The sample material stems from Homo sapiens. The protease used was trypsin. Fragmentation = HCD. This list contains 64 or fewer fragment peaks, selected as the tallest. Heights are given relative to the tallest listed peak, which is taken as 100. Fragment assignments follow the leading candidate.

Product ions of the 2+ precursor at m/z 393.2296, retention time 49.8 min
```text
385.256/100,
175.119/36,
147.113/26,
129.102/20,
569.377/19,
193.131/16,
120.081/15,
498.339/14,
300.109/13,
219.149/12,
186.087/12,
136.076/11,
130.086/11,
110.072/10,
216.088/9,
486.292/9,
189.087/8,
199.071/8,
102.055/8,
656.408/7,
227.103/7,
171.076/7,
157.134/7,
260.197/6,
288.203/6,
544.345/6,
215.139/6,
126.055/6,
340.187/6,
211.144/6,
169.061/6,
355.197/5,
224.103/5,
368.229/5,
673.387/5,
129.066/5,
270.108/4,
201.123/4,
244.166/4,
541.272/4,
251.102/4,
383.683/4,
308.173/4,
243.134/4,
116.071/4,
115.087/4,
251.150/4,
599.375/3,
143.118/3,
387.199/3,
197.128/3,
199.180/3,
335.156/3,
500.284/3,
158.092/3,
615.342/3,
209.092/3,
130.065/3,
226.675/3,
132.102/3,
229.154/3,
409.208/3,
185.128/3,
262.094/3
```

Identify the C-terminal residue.
Arginine (R)

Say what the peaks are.
175.12 y1+
288.20 y2+
385.26 y3+
498.34 y4+
569.38 y5+
158.09 y1-NH3+
368.23 y3-NH3+
199.07 b2-H2O+
270.11 b3-H2O+
189.09 a2+

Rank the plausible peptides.
TDAIPIR
Chance of being right: 99%
Runners-up: -

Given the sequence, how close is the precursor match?
From the calculated m/z, 393.2294, an error of +0.4 ppm follows.

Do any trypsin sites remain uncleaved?
No missed sites.

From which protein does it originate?
Nebulin (NEB, P20929), residues 1068 to 1074.